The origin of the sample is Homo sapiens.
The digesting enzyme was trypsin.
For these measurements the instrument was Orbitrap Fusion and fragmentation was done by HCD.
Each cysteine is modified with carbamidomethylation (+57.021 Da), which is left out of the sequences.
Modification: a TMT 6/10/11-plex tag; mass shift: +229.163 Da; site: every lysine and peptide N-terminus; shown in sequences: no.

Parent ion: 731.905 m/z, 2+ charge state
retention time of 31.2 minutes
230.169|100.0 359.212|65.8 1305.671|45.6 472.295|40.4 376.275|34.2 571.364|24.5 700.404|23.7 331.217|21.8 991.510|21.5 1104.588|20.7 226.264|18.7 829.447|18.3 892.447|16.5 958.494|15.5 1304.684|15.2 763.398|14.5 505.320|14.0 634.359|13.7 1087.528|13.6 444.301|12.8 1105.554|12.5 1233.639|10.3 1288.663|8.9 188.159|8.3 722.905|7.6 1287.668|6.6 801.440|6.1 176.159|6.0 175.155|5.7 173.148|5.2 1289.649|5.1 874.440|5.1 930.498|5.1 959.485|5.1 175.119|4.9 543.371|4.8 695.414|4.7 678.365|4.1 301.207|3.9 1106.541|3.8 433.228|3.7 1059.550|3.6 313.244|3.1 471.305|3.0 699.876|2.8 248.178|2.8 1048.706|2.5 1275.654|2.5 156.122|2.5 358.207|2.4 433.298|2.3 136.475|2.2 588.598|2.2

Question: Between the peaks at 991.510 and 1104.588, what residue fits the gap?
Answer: The gap is 113.078, which matches leucine or isoleucine (L/I), residue mass 113.084.

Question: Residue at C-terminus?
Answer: Lysine, K.

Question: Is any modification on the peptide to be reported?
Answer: No, there is none to report.

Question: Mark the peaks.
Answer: cleaved tag (230.169), a1 (331.217), b1 (359.212), y1 (376.275), a2 (444.301), b2 (472.295), y2 (505.320), a3 (543.371), b3 (571.364), y3 (634.359), b4 (700.404), precursor-H2O(2+) (722.905), y4 (763.398), b5 (829.447), y5-H2O (874.440), y5 (892.447), a6 (930.498), b6 (958.494), y6 (991.510), b7 (1087.528), y7 (1104.588)

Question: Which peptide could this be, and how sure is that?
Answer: EIVEEEEK [almost certain, 99%]